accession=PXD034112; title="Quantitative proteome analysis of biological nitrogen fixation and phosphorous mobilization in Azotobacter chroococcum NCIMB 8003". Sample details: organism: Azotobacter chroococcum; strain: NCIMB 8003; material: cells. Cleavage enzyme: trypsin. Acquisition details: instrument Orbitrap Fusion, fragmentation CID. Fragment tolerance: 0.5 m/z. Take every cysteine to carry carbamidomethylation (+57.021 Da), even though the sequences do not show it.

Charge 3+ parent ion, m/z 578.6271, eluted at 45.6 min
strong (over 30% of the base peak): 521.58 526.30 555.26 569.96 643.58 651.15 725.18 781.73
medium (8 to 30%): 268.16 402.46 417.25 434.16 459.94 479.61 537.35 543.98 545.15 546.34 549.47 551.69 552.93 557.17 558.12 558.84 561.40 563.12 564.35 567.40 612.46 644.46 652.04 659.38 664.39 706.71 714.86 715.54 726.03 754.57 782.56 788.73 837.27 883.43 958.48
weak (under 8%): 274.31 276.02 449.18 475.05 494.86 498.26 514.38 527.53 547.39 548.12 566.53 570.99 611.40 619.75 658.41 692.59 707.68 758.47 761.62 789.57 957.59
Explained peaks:
651.15	y11++
526.30	y13+++
555.26	y14+++
552.93	y9++
788.73	y13++
402.46	y7++
434.16	b4
714.86	y12++
459.94	y8++
558.84	b10++
274.31	y4++
494.86	b9++
Candidate peptides:
  ASM(+15.99)QPVWDGKAFQPR 98%
Chemical formula: C77H116N22O22S; Theoretical neutral mass: 1732.8355 Da; Precursor error: +13.8 ppm; Intensity explained: 26%; Bonds covered: 10 of 14; Precursor neutral mass: 1732.859 Da